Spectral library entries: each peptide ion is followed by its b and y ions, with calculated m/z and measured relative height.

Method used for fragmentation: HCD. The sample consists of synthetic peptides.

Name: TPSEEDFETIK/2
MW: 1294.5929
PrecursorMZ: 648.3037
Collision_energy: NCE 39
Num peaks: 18
147.113 100 y1
199.108 73 b2
260.197 46 y2
286.140 17 b3
361.245 79 y3
415.182 13 b4
490.287 35 y4
544.225 8 b5
597.780 23 y10^2
637.356 48 y5
659.252 22 b6
752.383 32 y6
806.320 8 b7
881.425 33 y7
935.363 9 b8
1010.468 29 y8
1097.500 77 y9
1194.552 4 y10

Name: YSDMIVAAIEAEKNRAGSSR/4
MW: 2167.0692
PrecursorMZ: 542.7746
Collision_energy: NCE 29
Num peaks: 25
251.103 15 b2
366.130 14 b3
402.206 2 y11^3
438.244 4 y8^2
439.901 4 y12^3
463.580 7 y13^3
487.259 14 y14^3
497.170 3 b4
502.765 4 y9^2
520.281 32 y15^3
538.284 22 y10^2
557.976 19 y16^3
601.656 13 y17^3
602.805 42 y11^2
610.254 3 b5
639.999 26 y18^3
659.347 33 y12^2
669.009 25 y19^3
694.866 52 y13^2
709.323 2 b6
730.384 100 y14^2
779.918 90 y15^2
836.460 24 y16^2
851.397 2 b8
901.981 3 y17^2

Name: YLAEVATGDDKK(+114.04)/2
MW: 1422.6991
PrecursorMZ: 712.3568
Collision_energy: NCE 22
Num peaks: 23
261.156 10 y1
277.155 31 b2
348.192 19 b3
389.251 7 y2
477.234 30 b4
504.278 9 y3
538.765 4 y9^2
574.283 29 y10^2
576.303 33 b5
619.305 8 y4
630.825 5 y11^2
647.340 22 b6
676.326 44 y5
748.388 12 b7
777.374 60 y6
805.409 3 b8
848.411 100 y7
920.436 5 b9
947.479 41 y8
1035.463 3 b10
1076.522 25 y9
1147.559 45 y10
1163.558 4 b11